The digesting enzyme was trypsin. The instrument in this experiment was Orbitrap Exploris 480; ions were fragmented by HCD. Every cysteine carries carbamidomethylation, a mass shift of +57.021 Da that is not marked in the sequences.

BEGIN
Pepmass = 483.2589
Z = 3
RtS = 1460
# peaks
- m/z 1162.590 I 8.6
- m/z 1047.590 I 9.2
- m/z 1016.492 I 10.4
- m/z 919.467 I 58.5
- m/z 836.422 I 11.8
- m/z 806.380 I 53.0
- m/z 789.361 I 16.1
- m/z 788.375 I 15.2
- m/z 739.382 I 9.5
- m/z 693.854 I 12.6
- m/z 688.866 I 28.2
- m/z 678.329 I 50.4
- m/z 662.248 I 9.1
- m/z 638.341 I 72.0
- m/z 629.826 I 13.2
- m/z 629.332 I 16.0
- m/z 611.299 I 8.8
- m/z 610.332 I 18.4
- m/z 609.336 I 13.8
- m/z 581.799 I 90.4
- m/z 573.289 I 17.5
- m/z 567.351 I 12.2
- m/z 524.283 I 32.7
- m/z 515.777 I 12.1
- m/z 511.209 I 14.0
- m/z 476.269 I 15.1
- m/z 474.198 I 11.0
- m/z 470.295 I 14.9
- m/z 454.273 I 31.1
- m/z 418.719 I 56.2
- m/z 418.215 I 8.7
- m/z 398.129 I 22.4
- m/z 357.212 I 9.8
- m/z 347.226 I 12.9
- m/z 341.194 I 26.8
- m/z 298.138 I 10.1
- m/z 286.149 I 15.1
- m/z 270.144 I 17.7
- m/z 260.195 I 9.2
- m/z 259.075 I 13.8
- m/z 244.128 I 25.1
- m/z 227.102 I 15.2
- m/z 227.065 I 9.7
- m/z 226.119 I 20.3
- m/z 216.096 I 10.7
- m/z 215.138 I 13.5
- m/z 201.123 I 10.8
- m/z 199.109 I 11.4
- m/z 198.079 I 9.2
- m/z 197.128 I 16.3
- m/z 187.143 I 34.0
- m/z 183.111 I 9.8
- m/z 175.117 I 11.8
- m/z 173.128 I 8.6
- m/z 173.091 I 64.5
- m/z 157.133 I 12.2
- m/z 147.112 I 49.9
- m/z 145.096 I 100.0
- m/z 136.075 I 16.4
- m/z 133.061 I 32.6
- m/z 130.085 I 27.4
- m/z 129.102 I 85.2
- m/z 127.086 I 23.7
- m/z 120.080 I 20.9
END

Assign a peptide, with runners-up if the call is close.
- ATLDKLQSDESIK (0.99)

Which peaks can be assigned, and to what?
129.102 y(1)-H2O, 130.085 y(1)-NH3, 145.096 a(2), 147.112 y(1), 173.091 b(2), 173.128 int. SI-CO, 183.111 int. SI-H2O, 187.143 int. TL-CO, 197.128 int. TL-H2O, 201.123 int. SI, 215.138 int. TL, 216.096 int. QS, 244.128 int. DK, 260.195 y(2), 347.226 y(3), 357.212 int. LDK, 470.295 int. LDKL, 476.269 y(4), 515.777 y(9)-NH3²⁺, 524.283 y(9)²⁺, 573.289 y(5)-H2O, 581.799 y(10)²⁺, 629.332 y(11)-H2O²⁺, 629.826 y(11)-NH3²⁺, 638.341 y(11)²⁺, 678.329 y(6), 688.866 y(12)²⁺, 788.375 y(7)-H2O, 789.361 y(7)-NH3, 806.380 y(7), 919.467 y(8), 1162.590 y(10)

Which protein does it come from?
Trifunctional enzyme subunit alpha, mitochondrial (ech-1.2, Q9GYT0), residues 92 to 104.